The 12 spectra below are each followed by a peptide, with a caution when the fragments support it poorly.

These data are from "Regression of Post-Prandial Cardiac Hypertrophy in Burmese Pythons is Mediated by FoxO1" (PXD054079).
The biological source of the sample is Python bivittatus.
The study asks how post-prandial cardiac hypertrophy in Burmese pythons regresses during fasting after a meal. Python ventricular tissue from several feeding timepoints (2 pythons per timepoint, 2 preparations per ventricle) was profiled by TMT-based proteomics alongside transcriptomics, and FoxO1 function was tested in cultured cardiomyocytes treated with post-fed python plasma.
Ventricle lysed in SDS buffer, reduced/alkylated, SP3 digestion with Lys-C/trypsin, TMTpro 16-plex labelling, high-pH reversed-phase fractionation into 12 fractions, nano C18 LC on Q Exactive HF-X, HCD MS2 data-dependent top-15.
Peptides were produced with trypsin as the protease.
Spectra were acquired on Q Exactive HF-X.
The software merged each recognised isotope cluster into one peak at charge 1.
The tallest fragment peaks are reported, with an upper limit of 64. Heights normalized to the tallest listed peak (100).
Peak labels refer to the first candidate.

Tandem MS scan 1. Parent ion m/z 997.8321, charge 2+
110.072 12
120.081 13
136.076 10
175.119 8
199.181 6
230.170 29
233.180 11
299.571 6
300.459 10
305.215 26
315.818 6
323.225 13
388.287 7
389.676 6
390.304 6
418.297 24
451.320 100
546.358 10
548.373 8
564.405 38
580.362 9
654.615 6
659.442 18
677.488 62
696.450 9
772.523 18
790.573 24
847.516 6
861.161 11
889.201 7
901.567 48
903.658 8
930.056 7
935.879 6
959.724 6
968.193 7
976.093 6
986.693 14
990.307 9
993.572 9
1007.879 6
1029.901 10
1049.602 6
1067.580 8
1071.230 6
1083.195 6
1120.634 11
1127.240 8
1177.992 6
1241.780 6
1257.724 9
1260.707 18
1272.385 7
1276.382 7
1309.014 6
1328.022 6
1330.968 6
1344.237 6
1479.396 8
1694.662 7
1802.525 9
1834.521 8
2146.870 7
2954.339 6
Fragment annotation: nothing assigned
Best match: unknown
Precursor neutral mass: 1993.650 Da

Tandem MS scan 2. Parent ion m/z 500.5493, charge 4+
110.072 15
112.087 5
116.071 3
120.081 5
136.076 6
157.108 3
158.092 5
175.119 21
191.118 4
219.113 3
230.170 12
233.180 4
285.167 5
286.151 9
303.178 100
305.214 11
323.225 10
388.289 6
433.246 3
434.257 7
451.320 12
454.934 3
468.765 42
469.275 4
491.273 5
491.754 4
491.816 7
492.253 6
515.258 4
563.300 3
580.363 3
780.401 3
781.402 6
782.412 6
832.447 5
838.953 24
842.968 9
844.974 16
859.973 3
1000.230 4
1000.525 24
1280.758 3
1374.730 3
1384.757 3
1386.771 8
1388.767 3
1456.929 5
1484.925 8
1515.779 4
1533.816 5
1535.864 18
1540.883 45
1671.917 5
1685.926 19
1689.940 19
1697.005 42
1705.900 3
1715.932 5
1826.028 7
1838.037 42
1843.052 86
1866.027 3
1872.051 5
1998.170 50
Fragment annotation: 175.119 (y1) | 303.178 (y2) | 515.258 (y4) | 434.257 (b1) | 563.300 (b2) | 1484.925 (b5) | 1697.005 (b7) | 157.108 (y1-H2O) | 158.092 (y1-NH3) | 285.167 (y2-H2O) | 286.151 (y2-NH3) | 1456.929 (a5) | 112.087 (imm(R-NH3)) | 305.214 (intact tag)
Best match: (tmtpro)-EEGK(tmtpro)K(tmtpro)PDQR - 0.90
Bonds covered: 5 of 8
Taxon: Python bivittatus
Precursor neutral mass: 1998.168 Da

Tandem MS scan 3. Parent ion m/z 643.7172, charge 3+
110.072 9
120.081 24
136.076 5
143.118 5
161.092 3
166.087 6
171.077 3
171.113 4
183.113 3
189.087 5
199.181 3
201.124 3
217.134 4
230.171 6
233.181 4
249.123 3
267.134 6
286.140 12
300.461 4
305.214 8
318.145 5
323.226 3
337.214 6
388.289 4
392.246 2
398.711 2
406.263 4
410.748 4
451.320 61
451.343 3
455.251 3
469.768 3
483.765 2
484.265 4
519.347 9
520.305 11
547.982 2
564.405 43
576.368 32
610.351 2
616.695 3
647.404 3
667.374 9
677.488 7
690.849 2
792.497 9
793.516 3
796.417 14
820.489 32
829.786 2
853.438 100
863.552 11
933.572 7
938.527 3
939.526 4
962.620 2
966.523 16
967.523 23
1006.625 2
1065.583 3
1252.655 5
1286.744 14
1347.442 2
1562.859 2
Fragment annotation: nothing assigned
Best match: no reliable match
Precursor neutral mass: 1928.130 Da

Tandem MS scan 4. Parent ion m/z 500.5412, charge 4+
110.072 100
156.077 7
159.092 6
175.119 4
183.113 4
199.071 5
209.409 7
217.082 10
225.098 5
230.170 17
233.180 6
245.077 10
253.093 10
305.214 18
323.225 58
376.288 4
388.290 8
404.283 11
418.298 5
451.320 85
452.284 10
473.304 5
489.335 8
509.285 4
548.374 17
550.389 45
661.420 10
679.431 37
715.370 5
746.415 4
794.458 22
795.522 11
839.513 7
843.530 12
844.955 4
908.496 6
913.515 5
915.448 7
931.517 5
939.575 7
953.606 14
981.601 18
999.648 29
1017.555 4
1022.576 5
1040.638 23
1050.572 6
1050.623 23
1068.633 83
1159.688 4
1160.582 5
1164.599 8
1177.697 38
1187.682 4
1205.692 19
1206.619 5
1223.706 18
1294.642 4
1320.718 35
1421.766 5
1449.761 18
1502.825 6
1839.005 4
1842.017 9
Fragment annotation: nothing assigned
Best match: unidentified
Precursor neutral mass: 1998.136 Da

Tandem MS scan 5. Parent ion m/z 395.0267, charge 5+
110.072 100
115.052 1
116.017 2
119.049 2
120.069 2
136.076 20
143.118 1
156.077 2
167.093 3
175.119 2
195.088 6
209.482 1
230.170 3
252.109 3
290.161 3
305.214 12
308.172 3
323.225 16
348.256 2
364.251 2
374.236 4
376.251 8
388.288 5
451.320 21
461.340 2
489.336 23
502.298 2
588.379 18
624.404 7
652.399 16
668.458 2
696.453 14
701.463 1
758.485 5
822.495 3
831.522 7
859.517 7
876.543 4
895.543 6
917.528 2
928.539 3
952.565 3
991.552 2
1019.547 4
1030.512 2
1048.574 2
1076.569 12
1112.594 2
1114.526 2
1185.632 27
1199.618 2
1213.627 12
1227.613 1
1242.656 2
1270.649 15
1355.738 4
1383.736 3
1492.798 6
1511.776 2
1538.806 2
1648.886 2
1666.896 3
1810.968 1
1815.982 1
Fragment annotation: nothing assigned
Best match: no reliable match
Precursor neutral mass: 1970.097 Da

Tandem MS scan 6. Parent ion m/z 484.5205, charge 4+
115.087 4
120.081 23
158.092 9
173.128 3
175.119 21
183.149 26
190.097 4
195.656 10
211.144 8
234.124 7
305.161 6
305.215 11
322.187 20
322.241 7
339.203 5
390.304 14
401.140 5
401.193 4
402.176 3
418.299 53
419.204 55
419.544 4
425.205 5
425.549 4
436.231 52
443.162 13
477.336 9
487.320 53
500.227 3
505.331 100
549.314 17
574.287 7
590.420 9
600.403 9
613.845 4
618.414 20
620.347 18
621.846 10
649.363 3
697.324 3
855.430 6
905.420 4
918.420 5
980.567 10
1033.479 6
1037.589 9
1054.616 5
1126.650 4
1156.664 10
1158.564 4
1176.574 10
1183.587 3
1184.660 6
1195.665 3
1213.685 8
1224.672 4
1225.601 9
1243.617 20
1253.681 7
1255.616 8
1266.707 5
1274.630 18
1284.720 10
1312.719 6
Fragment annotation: nothing assigned
Best match: no peptide assigned
Precursor neutral mass: 1934.053 Da

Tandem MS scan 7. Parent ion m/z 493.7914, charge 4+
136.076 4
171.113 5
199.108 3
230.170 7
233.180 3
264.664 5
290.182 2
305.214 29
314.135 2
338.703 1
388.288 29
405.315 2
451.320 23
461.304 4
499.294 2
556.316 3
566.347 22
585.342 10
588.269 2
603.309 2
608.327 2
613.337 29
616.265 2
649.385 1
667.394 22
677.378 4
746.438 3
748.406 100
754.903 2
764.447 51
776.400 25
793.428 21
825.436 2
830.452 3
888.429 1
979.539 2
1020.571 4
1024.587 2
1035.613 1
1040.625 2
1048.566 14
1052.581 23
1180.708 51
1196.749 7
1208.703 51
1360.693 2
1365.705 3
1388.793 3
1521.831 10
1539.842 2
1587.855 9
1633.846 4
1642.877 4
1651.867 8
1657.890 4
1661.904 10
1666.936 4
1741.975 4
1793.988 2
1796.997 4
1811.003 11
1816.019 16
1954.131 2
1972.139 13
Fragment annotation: nothing assigned
Best match: none found
Precursor neutral mass: 1971.136 Da

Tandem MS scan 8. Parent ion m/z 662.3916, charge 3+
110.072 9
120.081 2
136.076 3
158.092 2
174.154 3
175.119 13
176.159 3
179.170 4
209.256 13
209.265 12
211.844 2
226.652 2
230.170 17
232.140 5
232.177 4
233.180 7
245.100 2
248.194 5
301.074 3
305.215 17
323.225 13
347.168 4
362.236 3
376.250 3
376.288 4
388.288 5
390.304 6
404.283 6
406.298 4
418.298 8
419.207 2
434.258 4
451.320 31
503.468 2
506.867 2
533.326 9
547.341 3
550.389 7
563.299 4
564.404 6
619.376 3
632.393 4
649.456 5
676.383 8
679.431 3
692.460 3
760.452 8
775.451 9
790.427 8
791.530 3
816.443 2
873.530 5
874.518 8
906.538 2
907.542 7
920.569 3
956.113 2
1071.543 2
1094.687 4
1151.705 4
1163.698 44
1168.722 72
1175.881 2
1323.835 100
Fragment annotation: nothing assigned
Best match: not identified
Precursor neutral mass: 1984.153 Da

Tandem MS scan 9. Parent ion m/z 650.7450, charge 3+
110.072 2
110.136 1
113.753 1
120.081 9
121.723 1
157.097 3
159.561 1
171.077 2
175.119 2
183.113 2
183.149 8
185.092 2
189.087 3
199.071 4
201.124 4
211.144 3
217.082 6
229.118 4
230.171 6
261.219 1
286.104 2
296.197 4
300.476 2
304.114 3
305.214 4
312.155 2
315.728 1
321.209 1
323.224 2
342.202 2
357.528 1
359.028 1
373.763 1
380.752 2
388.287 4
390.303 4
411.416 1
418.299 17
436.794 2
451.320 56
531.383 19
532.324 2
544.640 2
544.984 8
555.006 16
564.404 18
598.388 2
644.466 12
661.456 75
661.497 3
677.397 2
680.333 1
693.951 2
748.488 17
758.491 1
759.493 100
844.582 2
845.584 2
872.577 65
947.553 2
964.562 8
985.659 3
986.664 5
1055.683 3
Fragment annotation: nothing assigned
Best match: no reliable match
Precursor neutral mass: 1949.213 Da

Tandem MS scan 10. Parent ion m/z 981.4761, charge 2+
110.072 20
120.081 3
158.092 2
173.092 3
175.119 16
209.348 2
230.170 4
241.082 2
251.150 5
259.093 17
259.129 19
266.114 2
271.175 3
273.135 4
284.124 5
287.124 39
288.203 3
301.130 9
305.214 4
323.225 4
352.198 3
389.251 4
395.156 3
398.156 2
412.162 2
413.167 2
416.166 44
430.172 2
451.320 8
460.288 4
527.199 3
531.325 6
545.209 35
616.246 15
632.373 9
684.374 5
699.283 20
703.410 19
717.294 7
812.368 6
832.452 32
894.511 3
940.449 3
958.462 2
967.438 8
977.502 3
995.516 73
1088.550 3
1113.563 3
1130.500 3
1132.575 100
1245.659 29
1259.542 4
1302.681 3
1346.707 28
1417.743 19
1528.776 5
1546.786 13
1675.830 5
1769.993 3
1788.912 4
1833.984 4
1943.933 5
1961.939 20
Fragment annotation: nothing assigned
Best match: unknown
Precursor neutral mass: 1960.938 Da

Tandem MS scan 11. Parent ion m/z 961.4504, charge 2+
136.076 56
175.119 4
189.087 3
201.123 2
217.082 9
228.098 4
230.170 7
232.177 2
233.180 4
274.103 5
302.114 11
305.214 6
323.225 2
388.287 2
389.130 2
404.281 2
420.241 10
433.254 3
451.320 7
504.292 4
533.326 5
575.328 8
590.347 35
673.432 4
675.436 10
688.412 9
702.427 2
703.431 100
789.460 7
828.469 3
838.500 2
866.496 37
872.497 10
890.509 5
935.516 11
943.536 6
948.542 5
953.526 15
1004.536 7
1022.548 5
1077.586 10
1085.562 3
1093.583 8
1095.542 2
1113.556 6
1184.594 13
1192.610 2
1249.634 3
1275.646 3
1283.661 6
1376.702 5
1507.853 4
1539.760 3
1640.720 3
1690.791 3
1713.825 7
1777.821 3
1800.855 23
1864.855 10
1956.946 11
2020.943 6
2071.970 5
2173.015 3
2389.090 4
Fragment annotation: nothing assigned
Best match: no confident match
Precursor neutral mass: 1920.886 Da

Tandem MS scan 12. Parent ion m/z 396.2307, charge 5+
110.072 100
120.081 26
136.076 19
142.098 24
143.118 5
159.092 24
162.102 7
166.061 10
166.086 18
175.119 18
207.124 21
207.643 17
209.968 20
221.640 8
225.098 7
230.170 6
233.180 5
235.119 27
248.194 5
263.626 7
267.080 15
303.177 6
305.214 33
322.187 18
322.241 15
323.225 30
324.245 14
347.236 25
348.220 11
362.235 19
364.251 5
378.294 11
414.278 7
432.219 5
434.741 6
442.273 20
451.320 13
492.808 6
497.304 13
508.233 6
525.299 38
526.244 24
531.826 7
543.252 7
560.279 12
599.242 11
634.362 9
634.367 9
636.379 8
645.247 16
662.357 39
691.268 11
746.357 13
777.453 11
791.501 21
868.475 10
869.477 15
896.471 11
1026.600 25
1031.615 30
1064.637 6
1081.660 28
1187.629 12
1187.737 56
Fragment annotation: nothing assigned
Best match: no confident match
Precursor neutral mass: 1976.117 Da